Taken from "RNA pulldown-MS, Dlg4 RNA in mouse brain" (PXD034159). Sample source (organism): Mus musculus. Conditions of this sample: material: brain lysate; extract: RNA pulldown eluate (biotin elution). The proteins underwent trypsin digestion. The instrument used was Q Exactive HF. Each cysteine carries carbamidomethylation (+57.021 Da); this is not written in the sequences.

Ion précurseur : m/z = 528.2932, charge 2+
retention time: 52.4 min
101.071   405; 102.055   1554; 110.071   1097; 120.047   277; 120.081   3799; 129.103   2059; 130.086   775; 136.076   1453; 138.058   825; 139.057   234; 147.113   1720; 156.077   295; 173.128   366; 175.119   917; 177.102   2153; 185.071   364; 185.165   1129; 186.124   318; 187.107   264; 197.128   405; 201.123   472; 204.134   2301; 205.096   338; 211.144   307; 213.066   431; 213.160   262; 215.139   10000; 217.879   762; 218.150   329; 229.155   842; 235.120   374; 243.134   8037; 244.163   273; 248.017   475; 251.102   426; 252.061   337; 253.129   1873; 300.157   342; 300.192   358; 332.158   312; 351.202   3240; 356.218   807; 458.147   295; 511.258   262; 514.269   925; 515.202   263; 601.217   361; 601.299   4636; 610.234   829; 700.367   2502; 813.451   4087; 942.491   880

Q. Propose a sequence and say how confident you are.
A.
1. LELVSYFGK (confidence 99%)

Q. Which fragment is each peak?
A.
215.14	a(2)
243.13	b(2)
601.30	y(5)
813.45	y(7)
120.08	immonium F
351.20	y(3)
700.37	y(6)
204.13	y(2)
177.10	int(FG-CO)
129.10	y(1)-H2O
147.11	y(1)
102.06	immonium E
136.08	immonium Y
185.17	int(LV-CO)
514.27	y(4)
942.49	y(8)
356.22	b(3)
130.09	y(1)-NH3
251.10	int(SY)
300.19	int(LVS)
205.10	int(FG)
186.12	y(2)-H2O
187.11	y(2)-NH3
213.16	int(LV)